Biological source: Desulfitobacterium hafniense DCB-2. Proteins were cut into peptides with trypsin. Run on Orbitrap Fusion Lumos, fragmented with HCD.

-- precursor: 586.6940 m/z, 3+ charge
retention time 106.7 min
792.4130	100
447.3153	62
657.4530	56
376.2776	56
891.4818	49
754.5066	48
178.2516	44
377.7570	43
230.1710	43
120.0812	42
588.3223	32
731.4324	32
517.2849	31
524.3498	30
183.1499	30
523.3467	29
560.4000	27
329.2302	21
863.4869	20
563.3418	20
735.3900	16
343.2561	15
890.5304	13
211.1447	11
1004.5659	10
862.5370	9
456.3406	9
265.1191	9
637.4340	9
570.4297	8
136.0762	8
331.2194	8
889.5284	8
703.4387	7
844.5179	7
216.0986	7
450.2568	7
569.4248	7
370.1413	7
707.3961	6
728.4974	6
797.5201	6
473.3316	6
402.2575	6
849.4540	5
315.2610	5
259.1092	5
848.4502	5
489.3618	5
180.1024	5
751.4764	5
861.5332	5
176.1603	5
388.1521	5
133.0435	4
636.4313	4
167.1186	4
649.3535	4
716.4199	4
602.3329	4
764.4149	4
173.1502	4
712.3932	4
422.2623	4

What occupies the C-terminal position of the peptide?
K, lysine.

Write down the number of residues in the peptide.
The peptide is 13 residues long.

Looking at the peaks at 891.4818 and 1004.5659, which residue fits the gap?
gap=113.0841; residue=leucine or isoleucine (L/I); residue mass=113.0841

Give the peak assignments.
y1 = 376.28, y2 = 447.32, y3 = 560.40, y4 = 657.45, y4²⁺ = 329.23, y5 = 754.51, y5²⁺ = 377.76, b1 = 331.22, b2 = 402.26, b3 = 517.28, b4 = 588.32, b5 = 735.39, b6 = 792.41, b7 = 891.48, b8 = 1004.57, a5 = 707.40, a6 = 764.41, a7 = 863.49, LP-CO internal = 183.15, LP internal = 211.14, imm(F) = 120.08, intact tag = 230.17

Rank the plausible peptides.
  [TMT6plex]-TADAFGVLPPIAK[TMT6plex], 99%

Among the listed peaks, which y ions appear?
y1, y2, y3, y4 and y5.